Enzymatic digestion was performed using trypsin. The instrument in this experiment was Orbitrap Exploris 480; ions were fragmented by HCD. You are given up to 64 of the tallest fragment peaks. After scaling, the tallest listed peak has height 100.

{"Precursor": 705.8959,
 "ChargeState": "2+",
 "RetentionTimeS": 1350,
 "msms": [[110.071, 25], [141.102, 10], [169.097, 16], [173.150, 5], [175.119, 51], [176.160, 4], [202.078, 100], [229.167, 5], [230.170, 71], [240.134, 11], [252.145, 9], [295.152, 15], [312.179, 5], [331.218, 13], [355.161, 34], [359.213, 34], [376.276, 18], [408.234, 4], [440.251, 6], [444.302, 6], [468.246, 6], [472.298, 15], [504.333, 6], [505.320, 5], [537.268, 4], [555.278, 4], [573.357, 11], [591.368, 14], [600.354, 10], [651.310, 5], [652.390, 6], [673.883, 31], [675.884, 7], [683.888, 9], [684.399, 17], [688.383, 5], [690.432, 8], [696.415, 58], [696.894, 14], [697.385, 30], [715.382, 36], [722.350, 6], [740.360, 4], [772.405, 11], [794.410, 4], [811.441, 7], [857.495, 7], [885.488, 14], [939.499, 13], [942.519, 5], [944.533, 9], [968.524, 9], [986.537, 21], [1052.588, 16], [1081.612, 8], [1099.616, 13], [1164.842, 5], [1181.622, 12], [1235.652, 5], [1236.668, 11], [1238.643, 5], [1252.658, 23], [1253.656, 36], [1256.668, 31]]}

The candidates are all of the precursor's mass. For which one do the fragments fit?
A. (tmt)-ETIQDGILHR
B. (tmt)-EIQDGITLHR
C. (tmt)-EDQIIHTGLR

B: (tmt)-EIQDGITLHR.

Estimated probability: 99%
Ion assignments: 230.170 = whole tag | 696.415 = y6 | 175.119 = y1 | 715.382 = b4 | 359.213 = b1 | 697.385 = precursor-17(2+) | 110.071 = Imm-H | 986.537 = b7 | 1052.588 = y9 | 295.152 = y2-17 | 472.298 = b2 | 696.894 = precursor-18(2+) | 885.488 = b6 | 331.218 = a1 | 1099.616 = b8 | 939.499 = y8 | 1236.668 = b9 | 772.405 = b5 | 600.354 = b3 | 968.524 = b7-18 | 1081.612 = b8-18 | 811.441 = y7 | 857.495 = a6 | 444.302 = a2 | 312.179 = y2 | 408.234 = y3-17 | 794.410 = y7-17